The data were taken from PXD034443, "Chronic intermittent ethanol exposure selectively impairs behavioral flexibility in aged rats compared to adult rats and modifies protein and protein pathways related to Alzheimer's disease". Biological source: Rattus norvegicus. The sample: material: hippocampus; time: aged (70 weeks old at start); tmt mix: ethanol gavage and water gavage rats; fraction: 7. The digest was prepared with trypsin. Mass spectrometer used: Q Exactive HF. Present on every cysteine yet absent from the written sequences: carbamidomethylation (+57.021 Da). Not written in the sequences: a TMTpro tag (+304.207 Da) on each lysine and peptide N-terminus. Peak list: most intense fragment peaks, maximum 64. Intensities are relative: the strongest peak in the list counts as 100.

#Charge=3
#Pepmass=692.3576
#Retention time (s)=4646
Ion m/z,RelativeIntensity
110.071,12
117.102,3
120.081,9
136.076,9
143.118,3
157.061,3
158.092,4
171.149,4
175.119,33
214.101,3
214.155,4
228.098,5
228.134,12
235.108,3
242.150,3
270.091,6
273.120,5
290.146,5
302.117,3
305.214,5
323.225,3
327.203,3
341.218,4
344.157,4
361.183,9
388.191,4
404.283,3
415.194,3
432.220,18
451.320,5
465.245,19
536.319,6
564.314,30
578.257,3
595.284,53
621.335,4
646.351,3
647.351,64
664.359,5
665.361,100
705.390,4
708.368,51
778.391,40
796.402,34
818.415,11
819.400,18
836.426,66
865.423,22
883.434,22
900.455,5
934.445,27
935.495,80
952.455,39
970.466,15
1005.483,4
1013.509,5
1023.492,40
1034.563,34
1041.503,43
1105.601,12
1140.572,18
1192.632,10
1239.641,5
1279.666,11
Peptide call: CVTMSSAVVQLYAADR
Posterior probability: 99%
Modified residues: only the fixed ones
Elemental formula: C82[13C]7H148N22[15N]2O28S2
Monoisotopic mass: 2074.0512 Da
Mass error: -0.1 ppm
Matched intensity: 89%
Protein match: Actin nucleation-promoting factor WASL (Wasl, O08816)
Protein positions: 35-50
Species: Rattus norvegicus
Neutral mass: 2074.051 Da
Matched peaks:
ion	m/z
y1	175.119
y2	290.146
y3	361.183
y4	432.220
y5	595.284
y6	708.368
y7	836.426
y8	935.495
y9	1034.563
y10	1105.601
y11	1192.632
y12	1279.666
b1	465.245
b2	564.314
b3	665.361
b4	796.402
b5	883.434
b6	970.466
b7	1041.503
b8	1140.572
b9	1239.641
y1-NH3	158.092
y2-NH3	273.120
y3-NH3	344.157
y4-NH3	415.194
y5-NH3	578.257
y7-H2O	818.415
y7-NH3	819.400
b3-H2O	647.351
b4-H2O	778.391
b5-H2O	865.423
b6-H2O	952.455
b7-H2O	1023.492
a2	536.319
a7	1013.509
internal-QL-CO	214.155
internal-VQ	228.134
internal-YA	235.108
internal-QL	242.150
internal-VVQ	327.203
internal-VQL	341.218
imm. Y	136.076
cleaved tag	305.214